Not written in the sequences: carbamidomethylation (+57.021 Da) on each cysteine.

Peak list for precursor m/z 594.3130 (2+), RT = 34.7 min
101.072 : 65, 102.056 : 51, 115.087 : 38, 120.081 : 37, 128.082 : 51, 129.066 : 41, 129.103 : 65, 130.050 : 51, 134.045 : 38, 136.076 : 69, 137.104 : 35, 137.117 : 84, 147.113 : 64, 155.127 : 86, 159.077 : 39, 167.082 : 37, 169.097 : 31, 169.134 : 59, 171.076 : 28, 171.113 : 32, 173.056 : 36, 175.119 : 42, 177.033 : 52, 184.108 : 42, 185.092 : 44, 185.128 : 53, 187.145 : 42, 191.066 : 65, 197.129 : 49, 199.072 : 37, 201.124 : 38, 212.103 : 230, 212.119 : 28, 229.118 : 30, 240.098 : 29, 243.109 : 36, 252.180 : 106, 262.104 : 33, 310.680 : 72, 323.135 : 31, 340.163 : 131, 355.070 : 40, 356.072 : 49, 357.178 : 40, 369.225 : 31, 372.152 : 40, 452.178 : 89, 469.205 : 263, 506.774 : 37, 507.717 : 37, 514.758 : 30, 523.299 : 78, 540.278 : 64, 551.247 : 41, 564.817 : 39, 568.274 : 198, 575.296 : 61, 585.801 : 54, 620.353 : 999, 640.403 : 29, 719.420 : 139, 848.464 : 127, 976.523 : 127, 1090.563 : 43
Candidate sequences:
1) PNQEVPPGPPR - 0.99
PTMs: none
Precursor mass error: +1.7 ppm
Intensity explained: 66%
Protein match: La-related protein 1 (LARP1, Q6PKG0)
Residues the ladder does not order: P7-G8
Assignments:
175.119 y1
369.225 y3
523.299 y5
620.353 y6
310.680 y6++
719.420 y7
848.464 y8
976.523 y9
1090.563 y10
212.103 b2
340.163 b3
469.205 b4
568.274 b5
323.135 b3-NH3
452.178 b4-NH3
551.247 b5-NH3
184.108 a2
540.278 a5
585.801 precursor-NH3++
169.134 int VP-CO
197.129 int VP
201.124 int EV-CO
229.118 int EV
243.109 int NQ
357.178 int QEV
372.152 int NQE
101.072 imm(Q)
102.056 imm(E)

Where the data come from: Taxon: Homo sapiens. Experimental condition: material: cells; strain: 143B.TK- and its rho0 derivative (mixed); method: SILAC labelling, Q Exactive; silac mix: rho0 cells versus parental 143B.TK- cells. The peptide ions were fragmented by HCD.